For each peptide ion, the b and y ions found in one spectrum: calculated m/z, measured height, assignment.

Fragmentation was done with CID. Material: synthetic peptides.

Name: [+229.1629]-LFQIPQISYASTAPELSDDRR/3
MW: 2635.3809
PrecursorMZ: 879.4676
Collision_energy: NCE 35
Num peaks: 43
324.657 1 y5^2+
331.220 24 y2
343.254 13 b1
381.199 15 y6^2+
445.720 4 y7^2+
446.247 10 y3
490.323 10 b2
494.246 11 y8^2+
529.765 7 y9^2+
561.274 5 y4
580.289 5 y10^2+
618.381 41 b3
623.805 8 y11^2+
648.306 6 y5
659.323 10 y12^2+
731.465 100 b4
740.855 8 y13^2+
761.390 6 y6
784.371 7 y14^2+
828.518 8 b5
840.913 10 y15^2+
890.433 1 y7
904.942 6 y16^2+
953.469 54 y17^2+
956.577 18 b6
987.485 11 y8
1010.011 13 y18^2+
1058.522 5 y9
1069.661 19 b7
1074.040 18 y19^2+
1147.574 56 y20^2+
1156.693 9 b8
1159.570 2 y10
1231.642 18 b20^2+
1246.602 3 y11
1317.639 4 y12
1319.756 7 b9
1390.793 7 b10
1477.825 4 b11
1480.703 2 y13
1578.873 5 b12
1649.910 12 b13
1876.005 1 b15

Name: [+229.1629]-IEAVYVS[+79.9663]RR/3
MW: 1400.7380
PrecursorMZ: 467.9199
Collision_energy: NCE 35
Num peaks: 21
166.114 42 y2^2+
175.119 35 y1
249.613 9 y3^2+
299.147 19 y4^2+
331.220 38 y2
343.254 24 b1
380.679 30 y5^2+
430.213 65 y6^2+
472.297 27 b2
498.218 52 y3
530.253 26 y8^2+
543.334 50 b3
597.287 29 y4
614.320 100 b8^2+
642.402 83 b4
760.350 27 y5
805.466 23 b5
904.534 4 b6
930.456 1 y7
1071.532 2 b7
1227.634 1 b8

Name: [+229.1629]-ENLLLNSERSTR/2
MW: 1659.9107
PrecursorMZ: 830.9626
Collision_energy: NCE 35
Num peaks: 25
359.213 15 b1
363.199 17 y3
473.256 17 b2
519.300 32 y4
586.340 22 b3
594.838 2 y10^2+
648.342 2 y5
649.867 7 b9^2+
651.860 100 y11^2+
693.383 7 b10^2+
699.424 32 b4
735.374 17 y6
743.907 46 b11^2+
812.508 27 b5
849.417 5 y7
926.551 15 b6
962.501 7 y8
1013.583 7 b7
1075.585 7 y9
1142.625 44 b8
1188.670 5 y10
1298.727 10 b9
1302.712 10 y11
1385.759 2 b10
1486.806 17 b11